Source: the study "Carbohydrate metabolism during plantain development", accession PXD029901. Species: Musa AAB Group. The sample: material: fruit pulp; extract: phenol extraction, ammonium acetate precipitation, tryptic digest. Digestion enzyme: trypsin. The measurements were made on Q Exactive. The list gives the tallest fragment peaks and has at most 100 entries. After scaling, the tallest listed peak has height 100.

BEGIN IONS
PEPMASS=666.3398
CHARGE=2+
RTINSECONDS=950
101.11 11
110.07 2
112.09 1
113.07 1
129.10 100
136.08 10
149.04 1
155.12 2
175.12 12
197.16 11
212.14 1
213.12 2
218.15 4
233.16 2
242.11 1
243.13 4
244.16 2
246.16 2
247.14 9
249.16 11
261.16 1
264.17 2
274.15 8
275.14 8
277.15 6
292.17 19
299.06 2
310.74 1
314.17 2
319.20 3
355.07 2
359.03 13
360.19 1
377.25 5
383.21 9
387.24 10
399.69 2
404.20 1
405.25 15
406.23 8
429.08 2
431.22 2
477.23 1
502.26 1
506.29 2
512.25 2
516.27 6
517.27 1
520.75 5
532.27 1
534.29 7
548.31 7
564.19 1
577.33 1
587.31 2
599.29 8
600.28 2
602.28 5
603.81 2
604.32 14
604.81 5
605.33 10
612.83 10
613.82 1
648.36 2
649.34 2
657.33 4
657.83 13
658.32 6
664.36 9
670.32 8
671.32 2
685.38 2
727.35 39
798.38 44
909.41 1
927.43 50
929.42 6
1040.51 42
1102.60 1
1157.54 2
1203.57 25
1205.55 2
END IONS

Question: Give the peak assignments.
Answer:
175.12: y1 +R
246.16: y2 +A
383.21: y3 +H
512.25: y4 +E
599.29: y5 +S
670.32: y6 +A
727.35: y7 +G
798.38: y8 +A
399.69: y8++
927.43: y9 +E
1040.51: y10 +I
520.75: y10++
1203.57: y11 +Y
602.28: y11++
292.17: b2 +KY
405.25: b3 +I
534.29: b4 +E
605.33: b5 +A
1157.54: b11
909.41: y9-H2O
274.15: b2-H2O
275.14: b2-NH3
387.24: b3-H2O
516.27: b4-H2O
517.27: b4-NH3
587.31: b5-H2O
101.11: a1
264.17: a2
377.25: a3
577.33: a5
657.33: prec-H2O++
657.83: prec-NH3++
243.13: IE internal
249.16: YI-CO internal
277.15: YI internal
314.17: IEA internal
477.23: YIEA internal
110.07: imm. H
112.09: imm. R-NH3
136.08: imm. Y

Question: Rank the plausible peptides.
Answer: KYIEAGASEHAR 99%

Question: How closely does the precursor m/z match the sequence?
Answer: Theoretical m/z = 666.3388, thus error = +1.6 ppm.

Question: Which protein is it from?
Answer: H(+)-exporting diphosphatase (GSMUA_32070.1, A0A804JYJ2, Musa acuminata), residues 696 to 707; the same sequence is also encoded elsewhere (other genes: 9).

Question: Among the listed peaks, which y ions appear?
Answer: y1, y2, y3, y4, y5, y6, y7, y8, y9, y10 and y11.

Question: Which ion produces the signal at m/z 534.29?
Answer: The m/z 534.29 peak is b4, meaning the first 4 residues (KYIE), charge 1+.